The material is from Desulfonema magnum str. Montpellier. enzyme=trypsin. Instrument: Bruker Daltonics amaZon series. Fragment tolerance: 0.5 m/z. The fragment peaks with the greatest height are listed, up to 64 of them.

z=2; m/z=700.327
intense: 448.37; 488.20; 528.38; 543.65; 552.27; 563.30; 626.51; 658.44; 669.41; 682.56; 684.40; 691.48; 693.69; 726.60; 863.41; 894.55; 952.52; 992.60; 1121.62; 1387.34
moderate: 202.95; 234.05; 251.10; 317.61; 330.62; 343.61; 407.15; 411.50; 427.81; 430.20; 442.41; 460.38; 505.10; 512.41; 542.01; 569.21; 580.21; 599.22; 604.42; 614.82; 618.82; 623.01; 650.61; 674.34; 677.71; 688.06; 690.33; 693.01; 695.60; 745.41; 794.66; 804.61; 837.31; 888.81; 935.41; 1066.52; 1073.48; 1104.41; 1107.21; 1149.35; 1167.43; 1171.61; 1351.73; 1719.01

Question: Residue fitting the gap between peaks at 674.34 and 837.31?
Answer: The separation is 162.97, consistent with tyrosine (Y) at residue mass 163.06.

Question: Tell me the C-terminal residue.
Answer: Lysine, symbol K.

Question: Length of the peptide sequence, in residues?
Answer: It contains 11 residues.

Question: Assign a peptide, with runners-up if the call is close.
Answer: FMEEHYDLTSK
Assignment confidence: confident, 99%

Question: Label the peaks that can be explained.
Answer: y(2) 234.05; y(4) 448.37; y(5) 563.30; y(6) 726.60; y(7) 863.41; y(8) 992.60; y(9) 1121.62; b(5) 674.34; b(6) 837.31; b(7) 952.52; b(7)-NH3 935.41; a(2) 251.10; precursor-H2O(2+) 691.48

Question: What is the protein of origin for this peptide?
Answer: Cytidylate kinase-like family protein (dnm_095300, A0A975BYP2), residues 138 to 148.

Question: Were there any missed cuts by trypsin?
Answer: Missed sites: 0.

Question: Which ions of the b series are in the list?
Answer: b5, b6 and b7.

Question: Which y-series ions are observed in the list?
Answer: y2, y4, y5, y6, y7, y8 and y9.